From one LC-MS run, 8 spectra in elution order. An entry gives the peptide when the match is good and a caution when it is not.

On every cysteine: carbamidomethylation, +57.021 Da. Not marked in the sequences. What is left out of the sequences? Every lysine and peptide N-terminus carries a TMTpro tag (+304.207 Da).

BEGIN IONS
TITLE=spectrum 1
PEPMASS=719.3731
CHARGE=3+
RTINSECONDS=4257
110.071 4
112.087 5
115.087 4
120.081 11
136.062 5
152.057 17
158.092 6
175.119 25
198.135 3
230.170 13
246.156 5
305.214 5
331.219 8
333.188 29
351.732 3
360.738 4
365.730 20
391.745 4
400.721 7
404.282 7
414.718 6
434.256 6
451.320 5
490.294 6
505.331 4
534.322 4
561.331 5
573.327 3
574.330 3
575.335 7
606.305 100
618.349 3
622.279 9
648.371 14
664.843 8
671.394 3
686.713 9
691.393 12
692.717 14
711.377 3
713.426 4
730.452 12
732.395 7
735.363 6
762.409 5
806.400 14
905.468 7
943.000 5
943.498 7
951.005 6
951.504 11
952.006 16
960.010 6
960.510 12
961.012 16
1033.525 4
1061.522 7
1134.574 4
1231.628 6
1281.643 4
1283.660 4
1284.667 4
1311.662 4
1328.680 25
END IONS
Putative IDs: no peptide assigned

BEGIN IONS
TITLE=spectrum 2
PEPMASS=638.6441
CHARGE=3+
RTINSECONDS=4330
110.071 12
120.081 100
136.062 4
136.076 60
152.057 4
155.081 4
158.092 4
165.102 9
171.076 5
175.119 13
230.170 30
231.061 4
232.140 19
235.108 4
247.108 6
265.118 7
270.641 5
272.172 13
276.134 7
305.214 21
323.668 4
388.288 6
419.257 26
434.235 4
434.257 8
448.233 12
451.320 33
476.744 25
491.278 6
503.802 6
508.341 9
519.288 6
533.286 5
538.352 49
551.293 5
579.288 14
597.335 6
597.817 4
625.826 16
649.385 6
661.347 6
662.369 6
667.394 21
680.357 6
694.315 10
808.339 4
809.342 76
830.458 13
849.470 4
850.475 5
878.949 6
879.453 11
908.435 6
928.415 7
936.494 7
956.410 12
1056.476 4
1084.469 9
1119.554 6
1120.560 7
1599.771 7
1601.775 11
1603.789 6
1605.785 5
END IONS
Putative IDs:
- NCN(deam)DFQYESK [99%]
Precursor error: -0.9 ppm | Protein match: 14-3-3 protein eta (YWHAH, Q04917)
Fragment ions:
120.081	imm(F)
136.076	imm(Y)
231.061	internal N(deam)D
276.134	internal FQ
305.214	tag ion
419.257	b1
451.320	y1
538.352	y2
551.293	a2
579.288	b2
649.385	y3-H2O
667.394	y3
694.315	b3
809.342	b4
830.458	y4
928.415	a5
956.410	b5
1056.476	a6
1084.469	b6

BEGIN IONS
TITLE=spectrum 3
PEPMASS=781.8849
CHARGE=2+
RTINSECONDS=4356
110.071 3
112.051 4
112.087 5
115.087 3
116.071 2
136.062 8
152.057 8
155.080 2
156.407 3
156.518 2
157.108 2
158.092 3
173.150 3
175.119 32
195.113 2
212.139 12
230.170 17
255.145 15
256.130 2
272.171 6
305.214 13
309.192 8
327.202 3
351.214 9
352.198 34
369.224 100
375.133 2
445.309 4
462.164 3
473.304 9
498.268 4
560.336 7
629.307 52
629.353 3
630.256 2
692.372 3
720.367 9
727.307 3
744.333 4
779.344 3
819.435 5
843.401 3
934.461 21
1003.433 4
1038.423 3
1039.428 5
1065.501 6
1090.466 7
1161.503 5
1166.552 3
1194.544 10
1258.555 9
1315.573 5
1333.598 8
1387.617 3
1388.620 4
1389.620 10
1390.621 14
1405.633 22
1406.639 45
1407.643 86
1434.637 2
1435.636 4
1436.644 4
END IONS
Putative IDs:
- PASCVDMEPPR [99%]
Precursor error: -0.1 ppm | Protein match: Sushi repeat-containing protein SRPX (SRPX, P78539)
Fragment ions:
112.087	imm(R-NH3)
157.108	y1-H2O
158.092	y1-NH3
175.119	y1
195.113	internal PP
255.145	y2-NH3
272.171	y2
305.214	tag ion
351.214	y3-H2O
352.198	y3-NH3
369.224	y3
375.133	internal CVD
445.309	a2
462.164	internal SCVD
473.304	b2
498.268	y4
560.336	b3
629.307	y5
692.372	a4
720.367	b4
727.307	y6-NH3
744.333	y6
819.435	b5
843.401	y7
934.461	b6
1003.433	y8
1065.501	b7
1090.466	y9
1161.503	y10
1166.552	a8
1194.544	b8

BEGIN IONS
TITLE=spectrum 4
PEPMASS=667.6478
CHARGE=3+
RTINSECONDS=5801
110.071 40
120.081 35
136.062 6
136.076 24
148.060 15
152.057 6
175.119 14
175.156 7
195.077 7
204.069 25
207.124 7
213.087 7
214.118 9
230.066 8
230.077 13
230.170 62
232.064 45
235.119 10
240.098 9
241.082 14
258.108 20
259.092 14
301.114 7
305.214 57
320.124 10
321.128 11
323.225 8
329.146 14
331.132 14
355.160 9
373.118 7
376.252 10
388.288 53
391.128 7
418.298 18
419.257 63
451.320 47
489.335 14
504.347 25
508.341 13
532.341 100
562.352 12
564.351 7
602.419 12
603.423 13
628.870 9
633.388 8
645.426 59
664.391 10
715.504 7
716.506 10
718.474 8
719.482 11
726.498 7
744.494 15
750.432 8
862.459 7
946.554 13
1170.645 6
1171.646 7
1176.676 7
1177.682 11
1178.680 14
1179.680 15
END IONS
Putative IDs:
- NILVSDM(ox)EMNEQQE at M+1 [45%]
- NILVSDMEM(ox)NEQQE at M+1 [35%]
- anything else [20%]
The doubt is over which residue is modified.
Fragment ions (top candidate):
148.060	y1
258.108	y2-H2O
259.092	y2-NH3
305.214	tag ion
419.257	b1
504.347	a2
532.341	b2
645.426	b3
744.494	b4
946.554	b6

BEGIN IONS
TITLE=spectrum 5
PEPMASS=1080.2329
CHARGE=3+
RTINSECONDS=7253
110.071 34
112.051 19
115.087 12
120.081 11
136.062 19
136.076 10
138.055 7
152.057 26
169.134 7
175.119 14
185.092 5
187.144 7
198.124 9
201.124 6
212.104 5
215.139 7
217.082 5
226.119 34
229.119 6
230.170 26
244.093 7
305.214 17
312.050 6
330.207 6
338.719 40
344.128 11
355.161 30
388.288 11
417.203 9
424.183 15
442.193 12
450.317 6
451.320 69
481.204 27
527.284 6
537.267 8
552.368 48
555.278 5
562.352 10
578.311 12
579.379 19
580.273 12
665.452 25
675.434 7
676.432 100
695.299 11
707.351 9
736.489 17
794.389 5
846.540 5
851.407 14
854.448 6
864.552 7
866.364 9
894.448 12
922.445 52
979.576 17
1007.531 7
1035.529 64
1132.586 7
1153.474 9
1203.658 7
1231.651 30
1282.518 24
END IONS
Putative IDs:
- TGDESGALPVPQESIMENVDQAITK at M+1 [99%]
Protein match: AP-4 complex subunit epsilon-1 (AP4E1, Q9UPM8)
Fragment ions:
305.214	tag ion
355.161	internal PQE
442.193	internal PQES
451.320	y1
552.368	y2
555.278	internal PQESI
578.311	b3
665.452	y3
707.351	b4
736.489	y4
794.389	b5
846.540	y5-H2O
851.407	b6
864.552	y5
894.448	a7
922.445	b7
979.576	y6
1007.531	a8
1035.529	b8
1132.586	b9
1203.658	a10
1231.651	b10

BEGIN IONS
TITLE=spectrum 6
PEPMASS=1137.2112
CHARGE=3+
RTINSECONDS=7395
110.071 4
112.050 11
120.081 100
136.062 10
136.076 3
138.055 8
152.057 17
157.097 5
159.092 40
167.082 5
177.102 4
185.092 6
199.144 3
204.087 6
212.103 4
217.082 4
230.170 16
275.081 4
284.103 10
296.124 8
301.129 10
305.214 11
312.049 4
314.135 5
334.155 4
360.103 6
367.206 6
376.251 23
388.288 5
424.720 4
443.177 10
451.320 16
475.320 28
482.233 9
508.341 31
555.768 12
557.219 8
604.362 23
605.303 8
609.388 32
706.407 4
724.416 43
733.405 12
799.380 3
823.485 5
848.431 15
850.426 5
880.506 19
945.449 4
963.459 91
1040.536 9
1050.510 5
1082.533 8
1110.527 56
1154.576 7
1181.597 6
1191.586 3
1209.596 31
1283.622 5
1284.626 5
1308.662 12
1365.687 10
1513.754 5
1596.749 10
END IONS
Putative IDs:
- AVEEDDFVVGFWNPSEENCGVDTGK at M+1 [98%]
Protein match: Endoribonuclease Dicer (DICER1, Q9UPY3)
Fragment ions:
120.081	imm(F)
157.097	internal VG
159.092	imm(W)
167.082	internal PS-H2O
185.092	internal PS
199.144	internal VV
212.103	internal NP
217.082	internal SE
275.081	internal NC
296.124	internal PSE-H2O
301.129	internal WN
305.214	tag ion
314.135	internal PSE
334.155	internal FW
360.103	internal EDD
376.251	b1
443.177	internal PSEE
451.320	y1
475.320	b2
508.341	y2
557.219	internal PSEEN
604.362	b3
609.388	y3
706.407	y4-H2O
724.416	y4
733.405	b4
823.485	y5
848.431	b5
880.506	y6
945.449	b6-H2O
963.459	b6
1040.536	y7
1082.533	a7
1110.527	b7
1154.576	y8
1181.597	a8
1191.586	b8-H2O
1209.596	b8
1283.622	y9
1284.626	y9 iso1
1308.662	b9
1365.687	b10
1596.749	y12

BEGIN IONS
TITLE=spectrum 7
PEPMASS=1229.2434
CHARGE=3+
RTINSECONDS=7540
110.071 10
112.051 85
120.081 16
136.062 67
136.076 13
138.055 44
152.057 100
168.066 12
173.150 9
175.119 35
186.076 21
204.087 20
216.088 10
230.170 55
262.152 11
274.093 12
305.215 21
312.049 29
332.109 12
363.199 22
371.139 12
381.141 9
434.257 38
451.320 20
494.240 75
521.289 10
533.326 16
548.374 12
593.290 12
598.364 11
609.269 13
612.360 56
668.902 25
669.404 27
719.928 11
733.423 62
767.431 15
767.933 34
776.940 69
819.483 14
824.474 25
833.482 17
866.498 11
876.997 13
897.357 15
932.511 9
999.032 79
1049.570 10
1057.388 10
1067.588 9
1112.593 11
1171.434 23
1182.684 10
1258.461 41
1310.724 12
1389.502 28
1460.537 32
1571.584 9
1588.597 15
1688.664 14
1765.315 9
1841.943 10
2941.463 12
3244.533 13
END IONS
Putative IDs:
- EVKEELESISEDVQAMSNCCQDMTSR at M+2 [99%]
Protein match: Conserved oligomeric Golgi complex subunit 6 (COG6, Q9Y2V7)
Fragment ions:
175.119	y1
262.152	y2
305.215	tag ion
332.109	internal SED
363.199	y3
434.257	b1
494.240	y4
533.326	b2
609.269	y5
612.360	b5++
668.902	b6++
669.404	b6++ iso1
733.423	b7++
767.933	b8-H2O++
776.940	b8++
824.474	b9-H2O++
833.482	b9++
876.997	b10++
897.357	y7
932.511	b11-H2O++
999.032	b12++
1057.388	y8
1112.593	b14++
1171.434	y9
1258.461	y10
1389.502	y11
1460.537	y12
1571.584	y13-NH3
1588.597	y13

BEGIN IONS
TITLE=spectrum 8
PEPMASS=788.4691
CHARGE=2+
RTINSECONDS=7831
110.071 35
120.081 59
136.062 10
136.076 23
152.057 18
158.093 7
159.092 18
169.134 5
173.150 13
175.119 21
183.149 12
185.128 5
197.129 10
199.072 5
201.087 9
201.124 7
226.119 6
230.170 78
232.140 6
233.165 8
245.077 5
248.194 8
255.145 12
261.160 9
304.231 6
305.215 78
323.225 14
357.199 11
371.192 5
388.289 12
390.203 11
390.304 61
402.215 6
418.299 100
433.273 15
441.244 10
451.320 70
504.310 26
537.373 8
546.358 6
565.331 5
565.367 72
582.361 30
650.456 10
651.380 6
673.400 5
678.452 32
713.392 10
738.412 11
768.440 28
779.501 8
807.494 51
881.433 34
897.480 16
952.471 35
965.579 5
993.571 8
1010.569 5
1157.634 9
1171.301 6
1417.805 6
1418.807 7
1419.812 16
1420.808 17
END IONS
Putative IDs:
- IFIEWMK at M+1 [99%]
Protein match: Acetyl-coenzyme A synthetase, cytoplasmic (ACSS2, Q9NR19)
Fragment ions:
120.081	imm(F)
159.092	imm(W)
233.165	internal FI-CO
261.160	internal FI
305.215	tag ion
390.203	internal FIE
390.304	a1
418.299	b1
451.320	y1
537.373	a2
565.331	y2-NH3
565.367	b2
582.361	y2
650.456	a3
678.452	b3
768.440	y3
779.501	a4
807.494	b4
897.480	y4
965.579	a5
993.571	b5
1010.569	y5
1157.634	y6

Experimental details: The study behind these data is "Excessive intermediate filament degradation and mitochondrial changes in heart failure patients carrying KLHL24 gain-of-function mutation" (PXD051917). The biological source of the sample is Homo sapiens. The proteins had been digested by trypsin. Spectra from Orbitrap Exploris 480, fragmentation method HCD.